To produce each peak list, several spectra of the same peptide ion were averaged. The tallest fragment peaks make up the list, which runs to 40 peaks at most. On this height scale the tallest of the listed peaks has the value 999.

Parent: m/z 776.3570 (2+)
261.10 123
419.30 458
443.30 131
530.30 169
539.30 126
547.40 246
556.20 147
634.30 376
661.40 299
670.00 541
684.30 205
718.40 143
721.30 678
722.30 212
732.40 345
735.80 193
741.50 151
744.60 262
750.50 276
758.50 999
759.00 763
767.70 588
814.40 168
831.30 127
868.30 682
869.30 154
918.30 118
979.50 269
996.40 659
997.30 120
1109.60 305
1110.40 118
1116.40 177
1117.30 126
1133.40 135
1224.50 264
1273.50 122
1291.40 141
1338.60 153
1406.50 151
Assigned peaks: 261.10 y2 | 419.30 y4 | 547.40 y5 | 634.30 y6 | 721.30 y7 | 868.30 y8 | 996.40 y9 | 1109.60 y10 | 1224.50 y11 | 1338.60 y12 | 670.00 y12^2 | 443.30 b4 | 556.20 b5 | 684.30 b6 | 831.30 b7 | 918.30 b8 | 1133.40 b10 | 1291.40 b12 | 530.30 y5-17 | 539.30 b5-17 | 814.40 b7-17 | 1116.40 b10-17 | 1273.50 b12-18 | 767.70 prec-18^2 | 722.30 y7 iso1 | 869.30 y8 iso1 | 997.30 y9 iso1 | 1110.40 y10 iso1 | 1117.30 b10-17 iso1
Proposed sequence: VNNDLQM[Oxidation]SSQSANK
Confidence: very high, 99%
Modified residues: oxidation on M7 | Formula: C60H102N20O26S | Bond coverage: 10 of 13 | Species: Schizosaccharomyces pombe | Order not shown by the fragments: V1-N2, S11-A12, N13-K14

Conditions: Organism: Schizosaccharomyces pombe. Ion dissociation was performed by CID. Low-resolution MS/MS; allow 0.5 m/z on fragment masses.